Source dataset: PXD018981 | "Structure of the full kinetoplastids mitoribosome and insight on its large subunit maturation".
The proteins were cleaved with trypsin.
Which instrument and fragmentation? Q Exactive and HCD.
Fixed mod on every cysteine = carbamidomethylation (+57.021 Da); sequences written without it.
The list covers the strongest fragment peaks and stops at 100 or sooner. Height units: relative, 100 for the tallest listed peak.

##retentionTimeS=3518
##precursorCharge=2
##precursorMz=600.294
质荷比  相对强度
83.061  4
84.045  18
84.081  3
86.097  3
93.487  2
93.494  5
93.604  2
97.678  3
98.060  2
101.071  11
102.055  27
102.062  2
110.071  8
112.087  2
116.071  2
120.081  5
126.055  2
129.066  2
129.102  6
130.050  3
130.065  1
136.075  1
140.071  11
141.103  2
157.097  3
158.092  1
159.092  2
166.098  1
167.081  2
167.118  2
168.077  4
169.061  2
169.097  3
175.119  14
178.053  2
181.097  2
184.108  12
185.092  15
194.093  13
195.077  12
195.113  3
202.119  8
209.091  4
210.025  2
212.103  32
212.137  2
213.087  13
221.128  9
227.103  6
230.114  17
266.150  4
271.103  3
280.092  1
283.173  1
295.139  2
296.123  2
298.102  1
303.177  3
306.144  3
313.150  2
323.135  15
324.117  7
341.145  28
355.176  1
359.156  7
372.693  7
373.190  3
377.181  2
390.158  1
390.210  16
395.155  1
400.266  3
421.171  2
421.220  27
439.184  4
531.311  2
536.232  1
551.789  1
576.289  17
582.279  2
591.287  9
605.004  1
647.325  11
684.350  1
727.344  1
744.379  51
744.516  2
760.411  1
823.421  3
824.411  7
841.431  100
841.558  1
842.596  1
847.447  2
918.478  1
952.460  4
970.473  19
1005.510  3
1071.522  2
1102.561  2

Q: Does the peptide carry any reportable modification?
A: The answer is no.

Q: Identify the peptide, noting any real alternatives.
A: QTEPPAWSQR
Probability: 0.99
Runners-up: none in contention

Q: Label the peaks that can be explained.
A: {"84.05": "Imm-E-H2O", "101.07": "a_1", "102.06": "Imm-E", "112.09": "Imm-R-NH3", "141.10": "internal PA-CO", "158.09": "y_1-NH3", "159.09": "Imm-W", "167.12": "internal PP-CO", "169.10": "internal PA", "175.12": "y_1", "195.11": "internal PP", "202.12": "a_2", "209.09": "internal EP-H2O", "212.10": "b_2-H2O", "213.09": "b_2-NH3", "227.10": "internal EP", "230.11": "b_2", "266.15": "internal PPA", "303.18": "y_2", "341.15": "b_3-H2O", "355.18": "internal PAW", "359.16": "b_3", "372.69": "y_6^2", "390.21": "y_3", "421.22": "y_7^2", "439.18": "b_4-NH3", "536.23": "b_5-NH3", "576.29": "y_4", "591.29": "precursor-H2O^2", "647.33": "y_5", "744.38": "y_6", "823.42": "y_7-H2O", "824.41": "y_7-NH3", "841.43": "y_7", "952.46": "y_8-H2O", "970.47": "y_8", "1071.52": "y_9"}

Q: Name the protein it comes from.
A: A-kinase anchor protein 7-like phosphoesterase domain-containing protein (LtaPh_3207000, A0A640KNW8, Leishmania tarentolae), residues 60 to 69.